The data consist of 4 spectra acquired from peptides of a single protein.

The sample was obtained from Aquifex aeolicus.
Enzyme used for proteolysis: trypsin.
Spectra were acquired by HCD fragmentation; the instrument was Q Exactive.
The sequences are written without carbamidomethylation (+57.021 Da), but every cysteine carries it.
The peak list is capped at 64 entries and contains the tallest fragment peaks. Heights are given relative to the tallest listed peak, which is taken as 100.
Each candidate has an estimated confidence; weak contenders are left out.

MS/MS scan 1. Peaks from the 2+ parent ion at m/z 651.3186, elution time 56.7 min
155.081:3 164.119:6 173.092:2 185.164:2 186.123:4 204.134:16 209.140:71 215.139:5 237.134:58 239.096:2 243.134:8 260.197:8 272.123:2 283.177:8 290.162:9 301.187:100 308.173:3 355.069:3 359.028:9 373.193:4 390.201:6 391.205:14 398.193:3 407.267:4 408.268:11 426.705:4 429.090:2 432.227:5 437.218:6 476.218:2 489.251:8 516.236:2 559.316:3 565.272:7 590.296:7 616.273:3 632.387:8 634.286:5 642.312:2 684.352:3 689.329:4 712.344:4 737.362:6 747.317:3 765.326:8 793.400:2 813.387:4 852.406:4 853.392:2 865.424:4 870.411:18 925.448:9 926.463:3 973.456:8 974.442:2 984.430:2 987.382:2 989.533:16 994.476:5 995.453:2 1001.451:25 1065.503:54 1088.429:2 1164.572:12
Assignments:
m/z 204.13: y2
m/z 301.19: y3
m/z 432.23: y4
m/z 489.25: y5
m/z 590.30: y6
m/z 737.36: y7
m/z 865.42: y8
m/z 994.48: y9
m/z 1065.50: y10
m/z 1164.57: y11
m/z 237.13: b2
m/z 308.17: b3
m/z 437.22: b4
m/z 565.27: b5
m/z 712.34: b6
m/z 813.39: b7
m/z 870.41: b8
m/z 1001.45: b9
m/z 186.12: y2-18
m/z 283.18: y3-18
m/z 290.16: b3-18
m/z 398.19: b7-18^2
m/z 852.41: b8-18
m/z 853.39: b8-17
m/z 426.71: b8-18^2
m/z 984.43: b9-17
m/z 209.14: a2
m/z 973.46: a9
m/z 642.31: prec-18^2
m/z 155.08: internal-PG
Best hit: HVAEQFTGMPGK (prob. 99%)

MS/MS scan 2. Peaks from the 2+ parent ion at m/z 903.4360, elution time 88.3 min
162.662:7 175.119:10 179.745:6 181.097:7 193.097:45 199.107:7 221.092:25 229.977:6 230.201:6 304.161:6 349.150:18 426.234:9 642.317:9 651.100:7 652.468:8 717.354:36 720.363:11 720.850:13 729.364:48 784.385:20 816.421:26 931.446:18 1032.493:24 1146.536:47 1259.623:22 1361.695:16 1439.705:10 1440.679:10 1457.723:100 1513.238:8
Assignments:
m/z 175.12: y1
m/z 304.16: y2
m/z 717.35: y6
m/z 816.42: y7
m/z 931.45: y8
m/z 1032.49: y9
m/z 1259.62: y11
m/z 1457.72: y13
m/z 729.36: y13^2
m/z 221.09: b2
m/z 349.15: b3
m/z 1146.54: b11
m/z 1439.71: y13-18
m/z 720.36: y13-18^2
m/z 720.85: y13-17^2
m/z 784.39: y14-18^2
m/z 193.10: a2
m/z 181.10: internal-PT-18
m/z 199.11: internal-PT
m/z 426.23: internal-PTLN
Best hit: GYQPTLNTDVGEVQER (prob. 99%)

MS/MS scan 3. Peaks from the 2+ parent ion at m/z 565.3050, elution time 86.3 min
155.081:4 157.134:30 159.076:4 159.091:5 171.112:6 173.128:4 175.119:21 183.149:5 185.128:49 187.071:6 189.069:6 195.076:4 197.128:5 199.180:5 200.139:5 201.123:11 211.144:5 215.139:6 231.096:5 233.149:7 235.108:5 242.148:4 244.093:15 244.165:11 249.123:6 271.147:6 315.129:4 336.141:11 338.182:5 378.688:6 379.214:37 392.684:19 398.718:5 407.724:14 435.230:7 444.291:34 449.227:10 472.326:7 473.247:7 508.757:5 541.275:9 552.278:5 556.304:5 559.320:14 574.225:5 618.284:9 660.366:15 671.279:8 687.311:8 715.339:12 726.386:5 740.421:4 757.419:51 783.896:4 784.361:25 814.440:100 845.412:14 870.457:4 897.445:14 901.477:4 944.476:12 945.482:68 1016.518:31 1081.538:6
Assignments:
m/z 175.12: y1
m/z 444.29: y4
m/z 559.32: y5
m/z 660.37: y6
m/z 757.42: y7
m/z 379.21: y7^2
m/z 814.44: y8
m/z 407.72: y8^2
m/z 945.48: y9
m/z 473.25: y9^2
m/z 1016.52: y10
m/z 185.13: b2
m/z 398.72: y8-18^2
m/z 157.13: a2
m/z 556.30: prec-18^2
m/z 155.08: internal-GP
m/z 171.11: internal-GL
m/z 189.07: internal-MG
Best hit: IAMGPTDGLVR (prob. 99%)

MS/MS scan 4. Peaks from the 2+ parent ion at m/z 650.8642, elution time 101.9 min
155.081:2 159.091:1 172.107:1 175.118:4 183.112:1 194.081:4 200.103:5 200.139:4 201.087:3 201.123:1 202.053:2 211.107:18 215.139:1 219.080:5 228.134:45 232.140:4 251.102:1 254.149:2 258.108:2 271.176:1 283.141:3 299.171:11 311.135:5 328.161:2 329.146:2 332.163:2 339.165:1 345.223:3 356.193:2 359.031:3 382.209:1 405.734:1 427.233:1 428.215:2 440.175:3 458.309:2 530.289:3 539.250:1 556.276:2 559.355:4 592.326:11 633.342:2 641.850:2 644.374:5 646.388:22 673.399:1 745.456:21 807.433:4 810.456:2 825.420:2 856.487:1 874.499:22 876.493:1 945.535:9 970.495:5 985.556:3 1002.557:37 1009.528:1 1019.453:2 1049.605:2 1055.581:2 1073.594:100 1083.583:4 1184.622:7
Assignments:
m/z 175.12: y1
m/z 232.14: y2
m/z 345.22: y3
m/z 458.31: y4
m/z 559.36: y5
m/z 646.39: y6
m/z 745.46: y7
m/z 874.50: y8
m/z 945.54: y9
m/z 1002.56: y10
m/z 1073.59: y11
m/z 228.13: b2
m/z 299.17: b3
m/z 356.19: b4
m/z 427.23: b5
m/z 556.28: b6
m/z 856.49: y8-18
m/z 1055.58: y11-18
m/z 1184.62: y12-17
m/z 592.33: y12-18^2
m/z 211.11: b2-17
m/z 339.17: b4-17
m/z 539.25: b6-17
m/z 200.14: a2
m/z 271.18: a3
m/z 172.11: internal-QA-28
m/z 200.10: internal-QA
m/z 201.09: internal-AE
m/z 215.14: internal-TL
m/z 258.11: internal-GAE
m/z 328.16: internal-QAGA
m/z 329.15: internal-AGAE
Best hit: VQAGAEVSTLLGR (prob. 99%)

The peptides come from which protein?
ATP synthase subunit beta (atpD, O67828).

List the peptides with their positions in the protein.
IAMGPTDGLVR (68-78), VQAGAEVSTLLGR (263-275), GYQPTLNTDVGEVQER (281-296), HVAEQFTGMPGK (420-431).

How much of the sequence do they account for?
11%, that is 52 of 478 residues.